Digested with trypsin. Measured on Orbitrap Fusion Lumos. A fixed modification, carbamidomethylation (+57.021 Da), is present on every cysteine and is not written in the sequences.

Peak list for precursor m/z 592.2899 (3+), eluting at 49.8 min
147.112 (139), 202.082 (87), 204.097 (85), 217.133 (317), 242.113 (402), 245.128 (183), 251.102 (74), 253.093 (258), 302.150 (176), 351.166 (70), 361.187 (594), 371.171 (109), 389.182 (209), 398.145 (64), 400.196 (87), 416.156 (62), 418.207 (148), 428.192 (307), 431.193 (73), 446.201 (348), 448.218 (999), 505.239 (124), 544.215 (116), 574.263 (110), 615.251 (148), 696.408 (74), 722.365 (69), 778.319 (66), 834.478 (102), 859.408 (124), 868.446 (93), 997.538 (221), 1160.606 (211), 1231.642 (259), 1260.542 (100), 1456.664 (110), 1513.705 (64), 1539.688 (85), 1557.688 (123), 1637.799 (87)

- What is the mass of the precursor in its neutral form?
  1773.848 Da, which is the difference m/z − 1.00728 multiplied by 3.

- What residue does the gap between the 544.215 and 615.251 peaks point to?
  gap=71.036; residue=alanine (A); residue mass=71.037

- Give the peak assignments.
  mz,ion
147.112,y1
253.093,b2
398.145,b3-H2O
416.156,b3
544.215,b4
615.251,b5
778.319,b6
834.478,y7
997.538,y8
1160.606,y9
1231.642,y10
1260.542,b9
1456.664,b11
1539.688,b12-H2O
1637.799,y13

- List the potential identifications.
  HDYQAYYYRPVTAK - 99%

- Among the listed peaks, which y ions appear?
  y1, y7, y8, y9, y10 and y13.

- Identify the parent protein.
  NADH dehydrogenase [ubiquinone] 1 beta subcomplex subunit 5, mitochondrial (g.14244, A0A1B6GPS2, Cuerna arida), residues 145 to 158.

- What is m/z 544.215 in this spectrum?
  Assignment for m/z 544.215: b4, i.e. the first 4 residues (HDYQ), charge 1+.